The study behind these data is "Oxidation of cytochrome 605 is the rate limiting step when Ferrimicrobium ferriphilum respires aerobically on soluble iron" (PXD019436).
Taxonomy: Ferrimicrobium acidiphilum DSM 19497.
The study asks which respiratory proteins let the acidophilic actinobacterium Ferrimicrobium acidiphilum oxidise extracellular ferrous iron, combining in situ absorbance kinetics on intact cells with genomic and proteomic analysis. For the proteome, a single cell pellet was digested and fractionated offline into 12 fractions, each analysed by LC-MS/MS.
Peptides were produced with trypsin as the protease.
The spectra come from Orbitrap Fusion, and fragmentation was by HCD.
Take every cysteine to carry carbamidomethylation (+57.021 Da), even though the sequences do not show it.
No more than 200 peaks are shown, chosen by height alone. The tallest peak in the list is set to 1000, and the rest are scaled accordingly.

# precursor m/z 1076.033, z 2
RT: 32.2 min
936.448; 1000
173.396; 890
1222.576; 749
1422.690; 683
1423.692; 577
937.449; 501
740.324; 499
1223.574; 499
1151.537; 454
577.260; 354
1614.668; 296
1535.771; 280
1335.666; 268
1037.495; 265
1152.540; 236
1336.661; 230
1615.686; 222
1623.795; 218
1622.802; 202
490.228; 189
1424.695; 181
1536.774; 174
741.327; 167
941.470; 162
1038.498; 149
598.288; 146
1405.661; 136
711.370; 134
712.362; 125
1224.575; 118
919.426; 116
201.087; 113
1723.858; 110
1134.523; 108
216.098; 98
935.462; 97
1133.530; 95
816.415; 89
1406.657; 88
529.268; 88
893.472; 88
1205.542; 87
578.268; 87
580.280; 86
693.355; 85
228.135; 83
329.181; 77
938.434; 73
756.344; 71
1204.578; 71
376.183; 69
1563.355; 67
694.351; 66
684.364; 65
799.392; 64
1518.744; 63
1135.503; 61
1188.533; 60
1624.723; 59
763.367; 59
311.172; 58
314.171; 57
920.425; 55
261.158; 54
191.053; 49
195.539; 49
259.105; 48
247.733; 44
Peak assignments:
261.158 → y2 +NK
376.183 → y3 +N(+0.98)
490.228 → y4 +N
577.260 → y5 +S
740.324 → y6 +Y
936.448 → y8 +PV
1037.495 → y9 +T
1151.537 → y10 +N
1222.576 → y11 +A
1335.666 → y12 +L
1422.690 → y13 +S
1535.771 → y14 +L
1622.802 → y15 +S
1723.858 → y16 +T
201.087 → b2 +AE
314.171 → b3 +L
529.268 → b5 +NT
816.415 → b8 +SLS
919.426 → y8-17
1133.530 → y10-18
1134.523 → y10-17
1204.578 → y11-18
1205.542 → y11-17
1405.661 → y13-17
1518.744 → y14-17
598.288 → b6-18
711.370 → b7-18
712.362 → b7-17
799.392 → b8-17
216.098 → internal NT
228.135 → internal LN
311.172 → internal LNT-18
329.181 → internal LNT
578.268 → y5 M+1
741.327 → y6 M+1
920.425 → y8-17 M+1
937.449 → y8 M+1
1038.498 → y9 M+1
1152.540 → y10 M+1
1223.574 → y11 M+1
1224.575 → y11 M+2
1336.661 → y12 M+1
1406.657 → y13-17 M+1
1423.692 → y13 M+1
1424.695 → y13 M+2
1536.774 → y14 M+1
1623.795 → y15 M+1
ID: AELNTSLSLANTPVYSNN(+0.98)NK
Confidence: 80%
Lower-ranked matches: AELNTSLSLANTPVYSNNN(+0.98)K (10%)
Species: Ferrimicrobium acidiphilum